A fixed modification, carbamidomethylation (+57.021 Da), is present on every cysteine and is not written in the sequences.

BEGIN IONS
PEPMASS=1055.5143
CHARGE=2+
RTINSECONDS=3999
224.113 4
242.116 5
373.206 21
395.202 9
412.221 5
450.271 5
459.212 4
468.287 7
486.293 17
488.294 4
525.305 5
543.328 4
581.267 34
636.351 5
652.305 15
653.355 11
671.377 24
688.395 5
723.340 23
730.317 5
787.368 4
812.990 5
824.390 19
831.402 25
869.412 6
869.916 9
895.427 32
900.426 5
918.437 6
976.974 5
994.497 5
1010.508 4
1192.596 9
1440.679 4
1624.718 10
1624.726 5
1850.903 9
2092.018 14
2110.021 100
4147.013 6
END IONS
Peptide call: ASTILGQCSPTVATAAGEYGR (firm, 99%)
Precursor mass error: -1.0 ppm; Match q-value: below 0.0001; Neutral mass: 2109.014 Da; Residues the ladder does not order: A1-T3, G6-Q7, P10-T11, G17-E18, Y19-R21
Peak assignments: 395.202 = y3; 581.267 = y5; 652.305 = y6; 723.340 = y7; 824.390 = y8; 895.427 = y9; 994.497 = y10; 1192.596 = y12; 1624.726 = y16; 869.412 = y17^2+; 1850.903 = y18; 373.206 = b4; 486.293 = b5; 671.377 = b7; 831.402 = b8; 918.437 = b9; 242.116 = b3-H2O; 468.287 = b5-H2O; 525.305 = b6-H2O; 653.355 = b7-H2O; 900.426 = b9-H2O; 2110.021 = parent; 869.916 = y17^2+ isotope

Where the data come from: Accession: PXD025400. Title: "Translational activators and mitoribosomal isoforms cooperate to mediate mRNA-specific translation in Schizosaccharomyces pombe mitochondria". Sample origin: Schizosaccharomyces pombe 927. Recorded for this sample: material: mitochondria; extract: anti-cMyc immunoprecipitate. Enzyme: trypsin. Measurements were performed with timsTOF Pro as the instrument.